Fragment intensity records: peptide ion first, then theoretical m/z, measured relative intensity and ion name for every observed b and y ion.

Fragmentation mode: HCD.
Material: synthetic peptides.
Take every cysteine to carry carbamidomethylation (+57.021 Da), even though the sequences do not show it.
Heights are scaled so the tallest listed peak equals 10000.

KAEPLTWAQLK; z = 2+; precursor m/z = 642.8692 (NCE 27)
(147.113 1200) = y1,
(200.139 1300) = b2,
(260.197 1300) = y2,
(329.182 4900) = b3,
(388.255 500) = y3,
(413.727 200) = b7++,
(449.245 400) = b8++,
(459.293 1100) = y4,
(478.782 700) = y8++,
(513.274 300) = b9++,
(539.319 500) = b5,
(569.816 300) = b10++,
(578.822 200) = y10++,
(640.366 600) = b6,
(645.372 1200) = y5,
(746.420 1200) = y6,
(826.446 700) = b7,
(859.504 300) = y7,
(897.483 700) = b8,
(956.556 10000) = y8,
(1025.542 1600) = b9,
(1085.599 2800) = y9,
(1138.625 1500) = b10,
(1156.636 4099) = y10

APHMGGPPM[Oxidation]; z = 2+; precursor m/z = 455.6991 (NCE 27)
(166.053 2200) = y1,
(169.097 400) = b2,
(263.106 10000) = y2,
(276.123 200) = b6++,
(306.156 900) = b3,
(324.650 6802) = b7++,
(360.159 3401) = y3,
(371.654 400) = y7++,
(373.176 3899) = b8++,
(417.180 600) = y4,
(420.181 400) = y8++,
(437.197 700) = b4,
(474.202 600) = y5,
(494.218 600) = b5,
(551.240 4800) = b6,
(605.242 400) = y6,
(648.292 7202) = b7,
(742.301 500) = y7,
(745.345 500) = b8,
(839.354 200) = y8

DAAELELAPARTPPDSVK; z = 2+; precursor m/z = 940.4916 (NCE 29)
(147.113 1600) = y1,
(187.071 1400) = b2,
(246.181 600) = y2,
(258.108 2600) = b3,
(333.213 2500) = y3,
(387.151 4800) = b4,
(500.235 2700) = b5,
(534.296 600) = y10++,
(545.293 600) = y5,
(569.814 500) = y11++,
(626.356 1100) = y12++,
(629.278 4399) = b6,
(642.346 2600) = y6,
(690.878 1100) = y13++,
(742.362 1801) = b7,
(743.393 900) = y7,
(747.420 2000) = y14++,
(811.941 1300) = y15++,
(813.399 1300) = b8,
(847.460 1200) = y16++,
(882.978 1500) = y17++,
(899.495 400) = y8,
(970.532 200) = y9,
(1067.584 10000) = y10,
(1137.590 500) = b11,
(1138.621 5098) = y11,
(1238.638 1200) = b12,
(1251.706 2400) = y12,
(1380.748 1700) = y13,
(1493.832 600) = y14,
(1547.770 500) = b15

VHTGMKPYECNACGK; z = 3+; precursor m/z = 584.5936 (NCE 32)
(147.113 800) = y1,
(204.134 1500) = y2,
(237.135 10000) = b2,
(338.182 1000) = b3,
(364.165 1500) = y3,
(376.200 200) = b7++,
(395.204 200) = b4,
(435.202 900) = y4,
(526.244 300) = b5,
(549.245 800) = y5,
(549.721 1801) = y9++,
(613.768 1400) = y10++,
(654.339 200) = b6,
(679.289 200) = y11++,
(694.808 100) = b12++,
(707.799 1300) = y12++,
(709.276 1600) = y6,
(758.323 4900) = y13++,
(826.853 300) = y14++,
(838.318 1600) = y7,
(1001.382 1100) = y8,
(1098.434 5601) = y9,
(1226.529 300) = y10

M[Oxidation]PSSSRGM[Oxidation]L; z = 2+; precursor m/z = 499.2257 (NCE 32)
(132.102 1200) = y1,
(245.095 4199) = b2,
(279.137 300) = y2,
(332.127 600) = b3,
(360.161 400) = b7++,
(425.708 5298) = y8++,
(433.678 1500) = b8++,
(492.260 500) = y4,
(579.292 1899) = y5,
(666.324 5601) = y6,
(719.314 400) = b7,
(753.356 10000) = y7,
(850.409 6802) = y8

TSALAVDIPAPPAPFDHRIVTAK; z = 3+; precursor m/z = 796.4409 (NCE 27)
(189.087 200) = b2,
(260.124 1100) = b3,
(319.198 200) = y3,
(373.208 700) = b4,
(444.245 1200) = b5,
(470.272 200) = y8++,
(543.314 700) = b6,
(592.333 200) = y10++,
(658.341 1200) = b7,
(676.378 100) = y12++,
(760.423 500) = y14++,
(771.425 600) = b8,
(808.949 10000) = y15++,
(824.510 700) = y7,
(865.491 1899) = y16++,
(923.005 3101) = y17++,
(972.539 2400) = y18++,
(1008.057 2100) = y19++,
(1064.599 400) = y20++,
(1100.118 100) = y21++,
(1183.658 200) = y10,
(1351.748 200) = y12,
(1448.801 200) = y13

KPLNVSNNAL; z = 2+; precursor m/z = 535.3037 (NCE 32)
(132.102 3701) = y1,
(203.139 2100) = y2,
(226.155 700) = b2,
(320.195 400) = b6++,
(339.239 1500) = b3,
(377.216 500) = b7++,
(434.238 3999) = b8++,
(453.282 1200) = b4,
(469.756 1899) = b9++,
(552.350 4500) = b5,
(639.382 2300) = b6,
(753.425 7402) = b7,
(867.468 10000) = b8,
(938.505 3401) = b9

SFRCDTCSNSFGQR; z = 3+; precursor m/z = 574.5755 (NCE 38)
(175.119 4600) = y1,
(235.108 1100) = b2,
(254.137 300) = y4++,
(303.178 800) = y2,
(333.637 800) = b5++,
(360.199 10000) = y3,
(384.161 1200) = b6++,
(391.209 1500) = b3,
(507.267 6899) = y4,
(551.240 900) = b4,
(594.299 9102) = y5,
(666.266 8999) = b5,
(708.342 4399) = y6,
(744.309 500) = y12++,
(767.314 4500) = b6,
(795.374 4900) = y7,
(927.345 1100) = b7,
(955.405 900) = y8,
(1014.377 800) = b8,
(1128.420 600) = b9,
(1215.452 200) = b10

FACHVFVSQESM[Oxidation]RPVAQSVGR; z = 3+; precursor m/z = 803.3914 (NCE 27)
(175.119 300) = y1,
(219.113 300) = b2,
(379.143 1200) = b3,
(516.202 2000) = b4,
(602.317 800) = y11++,
(615.271 4099) = b5,
(666.838 300) = y12++,
(762.339 1000) = b6,
(774.383 3601) = y14++,
(798.358 1300) = b13++,
(813.458 700) = y8,
(823.918 2200) = y15++,
(861.408 1100) = b7,
(897.452 10000) = y16++,
(946.986 4299) = y17++,
(1015.515 2400) = y18++,
(1095.531 600) = y19++,
(1205.541 400) = b10,
(1439.608 200) = b12

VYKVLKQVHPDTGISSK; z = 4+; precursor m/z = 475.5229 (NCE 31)
(147.113 2000) = y1,
(234.145 1300) = y2,
(263.139 600) = b2,
(321.177 2600) = y3,
(391.234 1500) = b3,
(402.709 6802) = y8++,
(432.902 200) = y12+++,
(434.261 300) = y4,
(436.587 500) = b11+++,
(470.270 200) = b12+++,
(470.596 300) = y13+++,
(471.238 800) = y9++,
(490.302 900) = b4,
(491.282 900) = y5,
(503.619 600) = y14+++,
(520.772 300) = y10++,
(546.318 5298) = y15+++,
(548.337 900) = b9++,
(584.801 800) = y11++,
(592.330 2200) = y6,
(600.672 10000) = y16+++,
(603.386 400) = b5,
(648.849 1600) = y12++,
(705.391 2500) = y13++,
(707.357 1300) = y7,
(733.412 800) = b13++,
(754.925 3501) = y14++,
(789.954 200) = b14++,
(804.410 3301) = y8,
(818.973 300) = y15++,
(859.540 200) = b7,
(941.469 600) = y9,
(1040.537 300) = y10,
(1095.667 100) = b9,
(1168.596 200) = y11

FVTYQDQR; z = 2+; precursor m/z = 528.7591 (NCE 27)
(175.119 100) = y1,
(247.144 2600) = b2,
(303.178 1600) = y2,
(348.192 700) = b3,
(355.167 200) = y5++,
(405.691 600) = y6++,
(418.204 500) = y3,
(455.225 100) = y7++,
(546.263 1700) = y4,
(709.326 1899) = y5,
(810.374 10000) = y6,
(909.442 500) = y7